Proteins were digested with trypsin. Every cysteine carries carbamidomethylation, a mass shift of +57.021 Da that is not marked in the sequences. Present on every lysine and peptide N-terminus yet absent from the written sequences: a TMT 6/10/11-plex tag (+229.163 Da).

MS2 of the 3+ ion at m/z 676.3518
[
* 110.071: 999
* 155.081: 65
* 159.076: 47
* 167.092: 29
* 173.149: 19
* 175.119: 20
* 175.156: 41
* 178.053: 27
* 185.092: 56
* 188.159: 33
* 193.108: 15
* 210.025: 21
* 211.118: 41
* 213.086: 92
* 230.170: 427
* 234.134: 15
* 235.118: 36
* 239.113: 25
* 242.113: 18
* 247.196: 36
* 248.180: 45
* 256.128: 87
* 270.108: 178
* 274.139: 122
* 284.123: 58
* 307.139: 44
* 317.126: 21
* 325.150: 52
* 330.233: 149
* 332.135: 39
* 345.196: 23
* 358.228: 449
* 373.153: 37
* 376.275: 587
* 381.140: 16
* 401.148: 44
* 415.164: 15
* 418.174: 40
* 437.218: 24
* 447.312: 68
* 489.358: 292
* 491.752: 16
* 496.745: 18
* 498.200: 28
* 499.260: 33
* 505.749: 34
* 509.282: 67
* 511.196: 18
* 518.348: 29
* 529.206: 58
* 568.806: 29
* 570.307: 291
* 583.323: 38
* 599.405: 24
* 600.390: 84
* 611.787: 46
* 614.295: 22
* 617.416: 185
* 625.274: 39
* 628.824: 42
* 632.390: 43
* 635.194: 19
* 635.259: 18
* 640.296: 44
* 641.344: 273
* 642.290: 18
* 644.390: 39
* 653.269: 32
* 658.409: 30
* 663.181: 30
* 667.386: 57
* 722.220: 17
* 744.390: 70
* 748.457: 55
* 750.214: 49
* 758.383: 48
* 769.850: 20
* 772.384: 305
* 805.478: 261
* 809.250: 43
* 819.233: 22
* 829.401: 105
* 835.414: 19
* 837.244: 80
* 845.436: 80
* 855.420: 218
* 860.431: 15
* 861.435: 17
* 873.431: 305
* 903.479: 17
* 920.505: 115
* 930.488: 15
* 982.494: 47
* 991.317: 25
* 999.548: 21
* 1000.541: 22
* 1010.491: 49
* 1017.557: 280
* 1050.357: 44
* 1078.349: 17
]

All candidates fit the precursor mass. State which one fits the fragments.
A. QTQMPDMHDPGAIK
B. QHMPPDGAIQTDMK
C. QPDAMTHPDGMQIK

QPDAMTHPDGMQIK, labeled C.

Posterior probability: 0.99
Peak assignments: {"imm H": 110.071, "int PD-CO": 185.092, "int TH-CO": 211.118, "int PD": 213.086, "cleaved tag": 230.170, "int HP": 235.118, "int TH": 239.113, "int PDG": 270.108, "int PDA": 284.123, "int GMQ": 317.126, "a1": 330.233, "b1": 358.228, "y1": 376.275, "int PDGM": 401.148, "int PDAM": 415.164, "y2": 489.358, "b7-H2O 2+": 496.745, "b7 2+": 505.749, "y7 2+": 509.282, "int PDGMQ": 529.206, "y8-H2O 2+": 568.806, "b3": 570.307, "y3-H2O": 599.405, "y3-NH3": 600.390, "b9 2+": 611.787, "y3": 617.416, "b10 2+": 640.296, "b4": 641.344, "int PDGMQI": 642.290, "int PDAMTH": 653.269, "a5": 744.390, "y4": 748.457, "b12 2+": 769.850, "b5": 772.384, "y5": 805.478, "y13 2+": 835.414, "a6": 845.436, "b6-H2O": 855.420, "b6": 873.431, "y6-NH3": 903.479, "y6": 920.505, "a7": 982.494, "y7-H2O": 999.548, "b7": 1010.491, "y7": 1017.557}